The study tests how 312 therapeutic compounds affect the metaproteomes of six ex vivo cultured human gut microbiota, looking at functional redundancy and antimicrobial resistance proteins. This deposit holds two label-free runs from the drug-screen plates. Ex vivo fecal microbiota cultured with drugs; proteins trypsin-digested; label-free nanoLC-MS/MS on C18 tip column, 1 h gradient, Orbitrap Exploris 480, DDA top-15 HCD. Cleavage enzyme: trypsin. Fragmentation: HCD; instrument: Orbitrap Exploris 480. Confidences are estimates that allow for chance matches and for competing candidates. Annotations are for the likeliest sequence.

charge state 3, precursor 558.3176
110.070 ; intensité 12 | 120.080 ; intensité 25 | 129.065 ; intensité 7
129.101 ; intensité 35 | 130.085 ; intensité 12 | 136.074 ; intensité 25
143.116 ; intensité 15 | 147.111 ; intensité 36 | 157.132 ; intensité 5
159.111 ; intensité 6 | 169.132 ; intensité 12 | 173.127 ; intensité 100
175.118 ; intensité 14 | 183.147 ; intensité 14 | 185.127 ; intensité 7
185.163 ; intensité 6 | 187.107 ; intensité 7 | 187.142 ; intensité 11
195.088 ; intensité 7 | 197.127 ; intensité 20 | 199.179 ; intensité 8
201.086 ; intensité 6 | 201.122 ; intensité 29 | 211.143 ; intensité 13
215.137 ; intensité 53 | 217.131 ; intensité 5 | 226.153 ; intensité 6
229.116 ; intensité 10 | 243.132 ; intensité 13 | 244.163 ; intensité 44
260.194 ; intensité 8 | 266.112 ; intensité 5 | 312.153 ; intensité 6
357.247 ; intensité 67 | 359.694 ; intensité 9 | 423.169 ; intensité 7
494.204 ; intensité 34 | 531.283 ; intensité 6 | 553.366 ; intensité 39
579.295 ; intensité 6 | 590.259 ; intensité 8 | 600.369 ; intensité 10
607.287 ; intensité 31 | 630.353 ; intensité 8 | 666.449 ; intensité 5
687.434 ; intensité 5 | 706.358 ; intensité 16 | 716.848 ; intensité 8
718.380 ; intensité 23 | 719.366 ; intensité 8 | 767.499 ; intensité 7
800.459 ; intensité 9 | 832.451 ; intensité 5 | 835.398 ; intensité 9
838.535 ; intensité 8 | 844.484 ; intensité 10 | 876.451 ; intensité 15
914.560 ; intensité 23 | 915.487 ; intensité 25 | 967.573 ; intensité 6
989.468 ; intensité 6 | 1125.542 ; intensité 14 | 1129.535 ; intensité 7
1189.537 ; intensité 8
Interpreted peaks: 147.111 y1, 260.194 y2, 357.247 y3, 553.366 y5, 666.449 y6, 767.499 y7, 838.535 y8, 967.573 y9, 195.088 b2, 423.169 b4, 494.204 b5, 607.287 b6, 706.358 b7, 835.398 b8, 129.101 y1-H2O, 130.085 y1-NH3, 590.259 b6-NH3, 989.468 b10-H2O, 579.295 a6, 110.070 immonium H
ID: GHNNAIVEATIPVPIK
Assignment confidence: 0.99
Mods: none
Elemental formula: C75H125N21O22
Calculated monoisotopic mass: 1671.9308 Da
Precursor error: +0.1 ppm
Bond coverage: 12 of 15
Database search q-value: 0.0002
Observed mass: 1671.931 Da
Stretches of unproven order: G1-H2, P12-V13